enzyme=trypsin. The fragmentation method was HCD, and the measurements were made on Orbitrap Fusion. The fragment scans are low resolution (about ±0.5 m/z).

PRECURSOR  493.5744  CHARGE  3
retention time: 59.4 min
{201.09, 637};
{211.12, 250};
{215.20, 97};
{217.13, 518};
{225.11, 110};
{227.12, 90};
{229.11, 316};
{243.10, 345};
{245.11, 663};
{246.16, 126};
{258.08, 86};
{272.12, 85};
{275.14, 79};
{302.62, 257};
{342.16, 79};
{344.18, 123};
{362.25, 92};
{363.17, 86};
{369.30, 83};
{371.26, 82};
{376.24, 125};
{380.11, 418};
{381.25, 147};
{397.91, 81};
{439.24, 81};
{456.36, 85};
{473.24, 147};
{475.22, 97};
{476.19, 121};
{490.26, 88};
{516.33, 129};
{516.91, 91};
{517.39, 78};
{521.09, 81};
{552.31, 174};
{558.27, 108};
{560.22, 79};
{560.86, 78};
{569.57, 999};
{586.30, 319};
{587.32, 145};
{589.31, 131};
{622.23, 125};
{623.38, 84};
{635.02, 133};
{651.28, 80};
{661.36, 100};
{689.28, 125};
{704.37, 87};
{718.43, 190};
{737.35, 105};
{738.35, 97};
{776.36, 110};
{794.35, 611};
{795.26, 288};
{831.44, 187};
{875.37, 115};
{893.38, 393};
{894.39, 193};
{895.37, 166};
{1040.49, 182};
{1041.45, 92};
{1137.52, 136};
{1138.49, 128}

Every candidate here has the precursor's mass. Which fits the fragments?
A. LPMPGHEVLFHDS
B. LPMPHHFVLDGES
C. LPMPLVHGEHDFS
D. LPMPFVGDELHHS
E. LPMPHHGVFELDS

Candidate D. Looking at matched b and y ions, we get 10 for A, 8 for B, 10 for C, 17 for D and 8 for E.

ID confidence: confident, 99%
Interpreted peaks: b2 at 211.12; y2-H2O at 225.11; y2 at 243.10; b3 at 342.16; y6(2+) at 369.30; y3 at 380.11; y3 isotope at 381.25; y7(2+) at 397.91; b4 at 439.24; y4-H2O at 475.22; a5 at 558.27; y10-H2O(2+) at 560.22; y10(2+) at 569.57; b5 at 586.30; b5 isotope at 587.32; y5 at 622.23; y11(2+) at 635.02; y6 at 737.35; y7-H2O at 776.36; y7 at 794.35; y7 isotope at 795.26; y8-H2O at 875.37; y8 at 893.38; y8 isotope at 894.39; y9 at 1040.49; y9 isotope at 1041.45; y10 at 1137.52